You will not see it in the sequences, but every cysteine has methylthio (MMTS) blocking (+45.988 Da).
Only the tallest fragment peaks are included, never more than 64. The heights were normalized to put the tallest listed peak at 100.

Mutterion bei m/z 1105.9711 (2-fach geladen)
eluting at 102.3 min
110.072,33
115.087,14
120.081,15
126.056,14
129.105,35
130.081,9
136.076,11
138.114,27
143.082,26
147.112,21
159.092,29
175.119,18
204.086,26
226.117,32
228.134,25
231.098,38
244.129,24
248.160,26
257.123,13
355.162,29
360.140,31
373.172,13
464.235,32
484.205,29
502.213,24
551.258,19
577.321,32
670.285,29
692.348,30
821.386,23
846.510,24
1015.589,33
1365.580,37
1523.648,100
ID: AATEEWGTEDWNEDLSETK
Match confidence: confident
Modified residues: none | Theoretical neutral mass: 2209.9288 Da | Matched intensity: 67% | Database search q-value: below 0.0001 | Organism: Gallus gallus | Neutral mass: 2209.928 Da | Order not shown by the fragments: G7-T8, E9-N12, S16-E17
Peak identities:
m/z 115.087: a2
m/z 143.082: b2
m/z 147.112: y1
m/z 159.092: Imm-W
m/z 226.117: b3-H2O
m/z 231.098: internal TE
m/z 244.129: b3
m/z 248.160: y2
m/z 355.162: b4-H2O
m/z 360.140: internal TEE
m/z 373.172: b4
m/z 464.235: y4
m/z 484.205: b5-H2O
m/z 502.213: b5
m/z 577.321: y5
m/z 670.285: b6-H2O
m/z 692.348: y6
m/z 821.386: y7
m/z 1365.580: y11
m/z 1523.648: y13

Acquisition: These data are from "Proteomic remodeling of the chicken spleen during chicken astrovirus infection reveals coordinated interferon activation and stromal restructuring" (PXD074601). The sample derives from Gallus gallus. Sample details: strain: specific-pathogen-free White Leghorn; material: spleen; time: 4 days post-infection. Digestion of the proteins employed trypsin. Instrument: Q Exactive.